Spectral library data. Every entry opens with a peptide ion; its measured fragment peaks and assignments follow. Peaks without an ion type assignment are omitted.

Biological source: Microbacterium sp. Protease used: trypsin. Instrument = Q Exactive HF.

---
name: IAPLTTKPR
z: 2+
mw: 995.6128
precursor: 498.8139
moz: [70.066, 86.097, 157.133, 185.129, 397.752, 406.753, 501.310, 602.365, 715.453, 812.499]
I: [53, 69, 17, 16, 19, 69, 14, 100, 23, 47]
assignment: ["P immonium", "L/I immonium", "a2", "b2", "y7-H2O^2", "y7^2", "y4", "y5", "y6", "y7"]
Probability correct: 0.99

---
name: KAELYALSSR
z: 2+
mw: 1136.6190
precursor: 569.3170
moz: [84.081, 86.097, 101.108, 175.119, 182.130, 200.140, 311.171, 312.154, 329.183, 349.182, 442.267, 462.267, 533.302, 560.808, 696.366, 809.452, 938.492, 1009.532]
I: [100, 3, 10, 9, 4, 13, 8, 3, 4, 5, 4, 9, 25, 3, 44, 29, 53, 57]
assignment: ["K-NH3 immonium", "L/I immonium", "a1", "y1", "b2-H2O", "b2", "b3-H2O", "b3-NH3", "b3", "y3", "b4", "y4", "y5", "precursor-NH3^2", "y6", "y7", "y8", "y9"]
Probability correct: 0.99

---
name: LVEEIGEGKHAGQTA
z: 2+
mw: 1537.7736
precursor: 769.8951
moz: [185.165, 186.086, 191.103, 209.103, 213.160, 215.139, 229.118, 231.096, 241.082, 243.133, 257.124, 259.092, 300.154, 301.150, 342.203, 354.167, 358.163, 372.178, 429.205, 443.252, 471.245, 584.272, 599.297, 654.813, 663.820, 712.371, 713.354, 760.894, 898.436, 937.449, 938.434, 955.459, 1050.528, 1068.542, 1074.562, 1163.606, 1179.578, 1197.594, 1220.627, 1308.615, 1326.626]
I: [97, 2, 9, 2, 74, 3, 8, 5, 6, 5, 2, 40, 3, 5, 26, 8, 17, 12, 6, 11, 49, 23, 2, 7, 8, 5, 2, 2, 12, 10, 5, 100, 3, 37, 10, 6, 6, 18, 3, 12, 31]
assignment: ["a2", "GQ internal", "y2", "HA internal", "b2", "EI-CO internal", "VE internal", "EE-CO internal", "EE-H2O internal", "EI internal", "AGQ internal", "EE internal", "EIG internal", "y3-H2O", "b3", "EEI-H2O internal", "VEE internal", "EEI internal", "y5-H2O", "a4", "b4", "y6", "y12^2", "y13-H2O^2", "y13^2", "y7", "y14^2", "precursor-H2O^2", "y9", "y10-H2O", "y10-NH3", "y10", "y11-H2O", "y11", "b10-H2O", "b11", "y12-H2O", "y12", "b12", "y13-H2O", "y13"]
Probability correct: 0.99

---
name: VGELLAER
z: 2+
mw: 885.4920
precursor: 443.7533
moz: [72.081, 84.045, 86.097, 102.055, 129.102, 157.097, 173.093, 175.119, 187.072, 199.181, 201.087, 215.141, 227.174, 243.134, 286.140, 287.138, 300.155, 304.163, 375.198, 399.222, 488.282, 601.366, 730.408, 787.433]
I: [100, 4, 22, 24, 12, 35, 3, 23, 10, 3, 3, 3, 2, 3, 25, 3, 11, 8, 41, 3, 48, 39, 15, 42]
assignment: ["V immonium", "E-H2O immonium", "L/I immonium", "E immonium", "a2", "b2", "AE-CO internal", "y1", "GE internal", "LL-CO internal", "AE internal", "EL-CO internal", "LL internal", "EL internal", "b3", "y2-NH3", "GEL internal", "y2", "y3", "b4", "y4", "y5", "y6", "y7"]
Probability correct: 0.99

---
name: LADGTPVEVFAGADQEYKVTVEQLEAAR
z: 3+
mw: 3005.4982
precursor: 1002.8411
moz: [229.119, 256.092, 274.103, 300.155, 317.192, 326.171, 345.140, 425.239, 430.230, 440.213, 458.223, 643.341, 687.383, 816.413, 915.489, 953.983, 1016.544, 1063.026, 1112.561, 1115.602, 1243.688, 1275.144, 1275.655, 1406.759, 1535.788, 1663.853, 1778.896, 1906.950, 1977.971]
I: [11, 33, 15, 42, 27, 73, 14, 39, 28, 47, 47, 14, 16, 46, 30, 11, 99, 29, 11, 74, 36, 58, 100, 43, 17, 33, 14, 37, 15]
assignment: ["VE internal", "DGT-H2O internal", "DGT internal", "b3", "y3", "PVE internal", "ADGT internal", "PVEV internal", "a5", "b5-H2O", "b5", "PVEVFA internal", "y6", "y7", "y8", "y17^2", "y9", "y19^2", "y20^2", "y10", "y11", "y23^2", "y23^2 M+1", "y12", "y13", "y14", "y15", "y17", "y18"]
Probability correct: 0.99